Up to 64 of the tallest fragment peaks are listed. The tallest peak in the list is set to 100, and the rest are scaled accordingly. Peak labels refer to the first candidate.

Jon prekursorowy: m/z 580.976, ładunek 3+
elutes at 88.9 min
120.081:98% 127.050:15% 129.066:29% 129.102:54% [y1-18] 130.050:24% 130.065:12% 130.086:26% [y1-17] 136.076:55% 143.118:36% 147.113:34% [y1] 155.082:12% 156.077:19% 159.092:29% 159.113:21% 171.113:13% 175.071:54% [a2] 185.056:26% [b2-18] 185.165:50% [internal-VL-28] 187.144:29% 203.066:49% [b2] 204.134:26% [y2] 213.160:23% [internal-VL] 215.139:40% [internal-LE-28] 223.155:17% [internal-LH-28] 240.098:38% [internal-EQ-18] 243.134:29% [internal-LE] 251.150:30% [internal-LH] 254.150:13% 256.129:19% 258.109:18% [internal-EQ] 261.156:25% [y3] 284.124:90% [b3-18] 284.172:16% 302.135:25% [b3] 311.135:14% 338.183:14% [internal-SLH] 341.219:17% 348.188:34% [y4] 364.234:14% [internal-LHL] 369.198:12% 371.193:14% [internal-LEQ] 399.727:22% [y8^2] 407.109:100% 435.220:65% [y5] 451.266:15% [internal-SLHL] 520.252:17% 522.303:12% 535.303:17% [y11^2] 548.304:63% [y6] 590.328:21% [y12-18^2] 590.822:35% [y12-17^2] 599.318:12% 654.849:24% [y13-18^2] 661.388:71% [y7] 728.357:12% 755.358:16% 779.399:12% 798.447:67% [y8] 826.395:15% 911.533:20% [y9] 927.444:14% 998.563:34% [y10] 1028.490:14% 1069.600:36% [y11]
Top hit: DSVLEQASLHLLSSGGK
Probability correct: 99%
Explained intensity: 63%
Precursor neutral mass: 1739.906 Da
Probably co-isolated: GITITSAATTAAWEGHR, 3+, precursor 581.63. Ions: 171.113: b2, 369.198: y3, 755.358: y6, 826.395: y7, 927.444: y8, 1028.490: y9

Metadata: Taxon: Staphylococcus aureus. Recorded for this sample: strain: SA191REV (sequence type 239); material: cells; medium: LB. Enzyme: trypsin. The spectra were recorded on Q Exactive HF.